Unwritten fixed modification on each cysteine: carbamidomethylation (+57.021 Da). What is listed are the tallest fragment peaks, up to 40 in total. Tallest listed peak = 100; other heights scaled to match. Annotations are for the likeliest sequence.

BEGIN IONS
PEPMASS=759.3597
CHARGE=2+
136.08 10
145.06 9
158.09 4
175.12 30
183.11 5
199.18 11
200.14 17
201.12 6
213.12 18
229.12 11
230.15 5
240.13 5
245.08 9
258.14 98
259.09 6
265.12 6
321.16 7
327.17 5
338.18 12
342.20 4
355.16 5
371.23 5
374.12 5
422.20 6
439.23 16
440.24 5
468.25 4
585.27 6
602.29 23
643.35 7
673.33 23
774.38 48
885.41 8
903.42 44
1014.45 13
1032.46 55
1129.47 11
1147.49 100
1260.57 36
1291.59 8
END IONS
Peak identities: 175.12 -> y1, 338.18 -> y2, 439.23 -> y3, 602.29 -> y4, 673.33 -> y5, 774.38 -> y6, 903.42 -> y7, 1032.46 -> y8, 1147.49 -> y9, 1260.57 -> y10, 145.06 -> b2, 258.14 -> b3, 371.23 -> b4, 158.09 -> y1-NH3, 321.16 -> y2-NH3, 422.20 -> y3-NH3, 585.27 -> y4-NH3, 885.41 -> y7-H2O, 1014.45 -> y8-H2O, 1129.47 -> y9-H2O, 240.13 -> b3-H2O, 468.25 -> b5-H2O, 230.15 -> a3, 201.12 -> internal-LD-CO, 229.12 -> internal-LD, 245.08 -> internal-DE, 265.12 -> internal-YT, 342.20 -> internal-LLD, 374.12 -> internal-DEE, 136.08 -> imm. Y
Call: SGLLDEETAYTYR (very high)
Chemical formula: C66H100N16O25
Calculated monoisotopic mass: 1516.7046 Da
Precursor mass error: +0.2 ppm
Bonds covered: 11 of 12
Specificity: one end was not made by the enzyme
Order not shown by the fragments: S1-G2

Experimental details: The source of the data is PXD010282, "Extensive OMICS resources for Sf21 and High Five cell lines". Species in the dataset: Spodoptera frugiperda and Trichoplusia ni. Experimental condition: strain: Sf21; material: cells; extract: tryptic peptides, high pH reversed-phase prefractionated; method: MaxQuant Andromeda peak list, HCD FTMS. The proteins were cleaved with trypsin. The peak lists were processed by MaxQuant, which moves fragments of known charge to their 1+ m/z.